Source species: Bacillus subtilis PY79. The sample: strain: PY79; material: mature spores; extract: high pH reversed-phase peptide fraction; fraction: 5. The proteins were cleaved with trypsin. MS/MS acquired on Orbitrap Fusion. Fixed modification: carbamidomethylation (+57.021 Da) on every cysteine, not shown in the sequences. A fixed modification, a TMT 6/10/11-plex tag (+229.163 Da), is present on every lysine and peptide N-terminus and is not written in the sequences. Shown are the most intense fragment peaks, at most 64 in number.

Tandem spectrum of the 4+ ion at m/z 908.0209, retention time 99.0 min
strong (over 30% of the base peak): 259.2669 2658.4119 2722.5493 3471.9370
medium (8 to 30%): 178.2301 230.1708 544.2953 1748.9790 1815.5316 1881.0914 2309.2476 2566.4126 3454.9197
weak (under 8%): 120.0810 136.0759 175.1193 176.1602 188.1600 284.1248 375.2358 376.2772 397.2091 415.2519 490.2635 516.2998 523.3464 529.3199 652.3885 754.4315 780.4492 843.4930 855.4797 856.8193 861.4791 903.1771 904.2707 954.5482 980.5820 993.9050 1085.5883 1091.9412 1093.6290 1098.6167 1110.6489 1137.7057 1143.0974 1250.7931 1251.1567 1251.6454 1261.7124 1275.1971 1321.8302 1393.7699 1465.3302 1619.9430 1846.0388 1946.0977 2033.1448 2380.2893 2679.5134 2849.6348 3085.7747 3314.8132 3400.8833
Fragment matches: 376.28 is y1 +K, 523.35 is y2 +F, 652.39 is y3 +E, 780.45 is y4 +Q, 1137.71 is y5 +K, 1250.79 is y6 +I, 1321.83 is y7 +A, 1881.09 is y12, 3085.77 is y23, 415.25 is b2 +GQ, 544.30 is b3 +E, 754.43 is b5 +PI, 855.48 is b6 +T, 954.55 is b7 +V, 1110.65 is b8 +R, 1393.77 is b11 +PGE, 1619.94 is b13 +LL, 1748.98 is b14 +E, 1846.04 is b15 +P, 2849.63 is b22, 1093.63 is b8-NH3, 516.30 is a3, 284.12 is PGE internal, 397.21 is PGEL internal, 120.08 is F immonium, 230.17 is intact tag
Top hit: GQEPITVRPGELLEPVSFEAIKQEFK
How sure: 99%
Modifications: only the fixed ones
Formula: C158[13C]12H273N36[15N]3O47
Calculated mass: 3628.0485 Da
Intensity explained: 26%
Cleavages seen: 17 of 25
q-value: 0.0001
From protein: Pyruvate carboxylase (pyc, Q9KWU4)
Protein positions: 938-963
Organism: Bacillus subtilis
Precursor neutral mass: 3628.054 Da
Residues whose order the peaks leave open: G1-Q2, P4-I5, P9-E11, V16-E19